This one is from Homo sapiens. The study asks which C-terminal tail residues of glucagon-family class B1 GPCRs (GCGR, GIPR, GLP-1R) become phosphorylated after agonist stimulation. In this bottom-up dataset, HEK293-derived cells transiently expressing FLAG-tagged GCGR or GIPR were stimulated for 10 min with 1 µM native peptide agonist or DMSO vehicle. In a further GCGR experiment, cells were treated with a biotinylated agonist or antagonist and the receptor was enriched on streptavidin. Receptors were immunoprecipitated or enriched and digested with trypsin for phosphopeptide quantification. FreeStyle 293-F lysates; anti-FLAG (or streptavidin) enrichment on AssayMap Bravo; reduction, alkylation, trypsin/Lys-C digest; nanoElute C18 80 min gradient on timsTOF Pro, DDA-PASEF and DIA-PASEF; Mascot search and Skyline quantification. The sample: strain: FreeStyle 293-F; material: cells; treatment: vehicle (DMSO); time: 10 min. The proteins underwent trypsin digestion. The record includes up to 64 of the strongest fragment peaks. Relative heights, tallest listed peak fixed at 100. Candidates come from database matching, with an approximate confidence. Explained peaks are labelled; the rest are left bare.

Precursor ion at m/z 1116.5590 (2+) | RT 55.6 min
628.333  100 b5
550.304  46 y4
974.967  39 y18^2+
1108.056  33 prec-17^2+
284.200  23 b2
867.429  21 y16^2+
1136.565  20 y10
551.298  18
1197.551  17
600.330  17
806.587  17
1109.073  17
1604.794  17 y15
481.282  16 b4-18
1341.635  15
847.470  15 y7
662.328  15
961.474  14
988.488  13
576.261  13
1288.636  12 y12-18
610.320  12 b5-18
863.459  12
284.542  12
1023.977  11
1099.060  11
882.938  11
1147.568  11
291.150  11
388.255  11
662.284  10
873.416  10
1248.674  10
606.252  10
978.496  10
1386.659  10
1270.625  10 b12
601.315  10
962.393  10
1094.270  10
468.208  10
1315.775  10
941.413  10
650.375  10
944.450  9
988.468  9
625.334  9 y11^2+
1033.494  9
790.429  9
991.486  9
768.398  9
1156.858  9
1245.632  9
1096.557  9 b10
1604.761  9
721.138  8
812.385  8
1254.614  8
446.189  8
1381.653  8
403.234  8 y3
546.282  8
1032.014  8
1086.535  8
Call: (cam)-LLSQEPSNGISSDPTVFLDR
Probability: 40%
Neutral mass: 2231.103 Da